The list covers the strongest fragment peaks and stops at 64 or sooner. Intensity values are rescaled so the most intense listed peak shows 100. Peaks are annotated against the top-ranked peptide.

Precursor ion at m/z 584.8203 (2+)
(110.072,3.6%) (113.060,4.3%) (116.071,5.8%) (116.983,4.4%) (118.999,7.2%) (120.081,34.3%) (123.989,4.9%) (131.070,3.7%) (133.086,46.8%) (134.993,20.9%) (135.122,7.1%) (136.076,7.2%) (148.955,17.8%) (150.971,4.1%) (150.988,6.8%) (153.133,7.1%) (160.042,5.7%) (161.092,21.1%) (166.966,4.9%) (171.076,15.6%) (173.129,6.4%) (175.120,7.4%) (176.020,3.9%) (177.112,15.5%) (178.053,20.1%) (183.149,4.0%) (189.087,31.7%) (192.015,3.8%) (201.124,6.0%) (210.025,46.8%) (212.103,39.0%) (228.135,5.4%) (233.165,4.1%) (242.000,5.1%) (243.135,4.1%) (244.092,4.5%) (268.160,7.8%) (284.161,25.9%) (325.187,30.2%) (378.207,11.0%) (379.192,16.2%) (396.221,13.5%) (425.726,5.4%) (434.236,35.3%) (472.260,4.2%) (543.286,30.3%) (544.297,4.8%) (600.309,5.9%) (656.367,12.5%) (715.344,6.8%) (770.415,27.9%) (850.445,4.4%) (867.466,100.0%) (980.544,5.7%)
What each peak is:
ion	m/z
immonium F	120.081
y1-H2O	135.122
y1	153.133
a2	161.092
b2-H2O	171.076
SL-CO internal	173.129
b2	189.087
SL internal	201.124
PN internal	212.103
NL internal	228.135
QD internal	244.092
y2	268.160
b3-H2O	284.161
LPN internal	325.187
y3-H2O	378.207
y3-NH3	379.192
y3	396.221
y7-NH3++	425.726
y7++	434.236
y4	543.286
y5	656.367
PNLFQD internal	715.344
y6	770.415
y7-NH3	850.445
y7	867.466
y8	980.544
Hits: {"TSLPNLFQDK[Label:13C(6)]": "99%"}
Modifications: a heavy SILAC label on K10
Mass error: +2.5 ppm
Matched intensity: 65%
Bond coverage: 8 of 9
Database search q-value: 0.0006
Source protein: Ubiquitin carboxyl-terminal hydrolase 48 (Usp48, Q3V0C5)
Residues: 717-726
Neutral mass: 1167.626 Da
Stretches of unproven order: T1-S2

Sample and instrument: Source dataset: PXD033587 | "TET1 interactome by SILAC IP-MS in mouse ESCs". Source species: Mus musculus. Sample details: material: embryonic stem cells; silac mix: Tet1 FLAG IP (light) vs empty vector IP (heavy). Protease: trypsin. Acquisition details: instrument LTQ Orbitrap Velos, fragmentation HCD.